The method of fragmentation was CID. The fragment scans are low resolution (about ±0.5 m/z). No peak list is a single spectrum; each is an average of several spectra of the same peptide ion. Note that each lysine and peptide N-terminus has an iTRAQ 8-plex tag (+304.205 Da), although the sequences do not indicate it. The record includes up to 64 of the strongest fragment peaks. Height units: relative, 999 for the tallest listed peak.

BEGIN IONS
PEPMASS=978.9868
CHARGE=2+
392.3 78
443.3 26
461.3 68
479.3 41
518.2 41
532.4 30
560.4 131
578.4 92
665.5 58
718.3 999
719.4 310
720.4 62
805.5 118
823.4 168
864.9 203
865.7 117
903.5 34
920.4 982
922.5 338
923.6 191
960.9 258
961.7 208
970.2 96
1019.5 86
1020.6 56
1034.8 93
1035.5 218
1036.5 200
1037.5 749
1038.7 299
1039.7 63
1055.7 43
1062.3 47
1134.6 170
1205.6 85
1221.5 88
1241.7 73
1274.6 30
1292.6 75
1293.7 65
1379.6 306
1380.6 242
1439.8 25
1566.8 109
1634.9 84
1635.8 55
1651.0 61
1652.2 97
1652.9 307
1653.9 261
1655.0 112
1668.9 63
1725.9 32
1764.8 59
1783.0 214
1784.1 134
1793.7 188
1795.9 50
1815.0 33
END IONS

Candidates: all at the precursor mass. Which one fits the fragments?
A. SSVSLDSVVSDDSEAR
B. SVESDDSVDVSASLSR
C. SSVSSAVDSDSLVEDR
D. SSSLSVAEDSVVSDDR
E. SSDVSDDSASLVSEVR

C
Compare the matched b and y ions: 9 for A, 4 for B, 17 for C, 4 for D and 4 for E.

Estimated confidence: near certain
Peak assignments:
ion	m/z
b1+	392.3
b2-H2O+	461.3
b2+	479.3
y4+	518.2
b3-H2O+	560.4
b3+	578.4
b4+	665.5
y6+	718.3
y6+ M+1	719.4
b6-H2O+	805.5
b6+	823.4
y8-NH3+	903.5
y8+	920.4
b7+	922.5
b7+ M+1	923.6
precursor-H2O++	970.2
b8-H2O+	1019.5
b8-H2O+ M+1	1020.6
y9+	1035.5
b8+	1037.5
b8+ M+1	1038.7
y10+	1134.6
y11+	1205.6
b10-H2O+	1221.5
y12-H2O+	1274.6
y12+	1292.6
y12+ M+1	1293.7
y13+	1379.6
y13+ M+1	1380.6
b12+	1439.8
b15-H2O+	1764.8